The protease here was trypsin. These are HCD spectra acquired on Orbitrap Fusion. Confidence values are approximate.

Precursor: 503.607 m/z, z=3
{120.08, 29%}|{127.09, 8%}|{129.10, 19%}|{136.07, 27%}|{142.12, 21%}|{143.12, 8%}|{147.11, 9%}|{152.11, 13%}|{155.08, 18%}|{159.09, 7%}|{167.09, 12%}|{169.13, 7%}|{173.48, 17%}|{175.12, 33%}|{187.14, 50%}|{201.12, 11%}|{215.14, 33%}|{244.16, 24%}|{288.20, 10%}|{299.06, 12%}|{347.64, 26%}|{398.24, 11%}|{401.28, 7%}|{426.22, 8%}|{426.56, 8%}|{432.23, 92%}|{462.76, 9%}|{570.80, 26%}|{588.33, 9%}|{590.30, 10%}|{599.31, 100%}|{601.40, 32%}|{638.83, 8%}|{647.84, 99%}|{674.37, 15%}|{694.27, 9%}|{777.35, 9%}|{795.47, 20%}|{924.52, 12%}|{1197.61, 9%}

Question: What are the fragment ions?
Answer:
- 175.12: y1 +R
- 288.20: y2 +I
- 401.28: y3 +I
- 601.40: y5 +VT
- 795.47: y6 +H(+57.02)
- 398.24: y6 2+
- 924.52: y7 +E
- 462.76: y7 2+
- 570.80: y9 2+ +SE
- 1197.61: y10 +G
- 599.31: y10 2+
- 647.84: y11 2+ +P
- 432.23: y11 3+
- 215.14: b2 +LT
- 590.30: y10-H2O 2+
- 638.83: y11-H2O 2+
- 187.14: a2
- 127.09: int PG-CO
- 155.08: int PG
- 201.12: int VT
- 694.27: int PGSEEH(+57.02)

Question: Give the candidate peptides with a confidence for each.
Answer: LTPGSEEH(+57.02)VTIIR 90%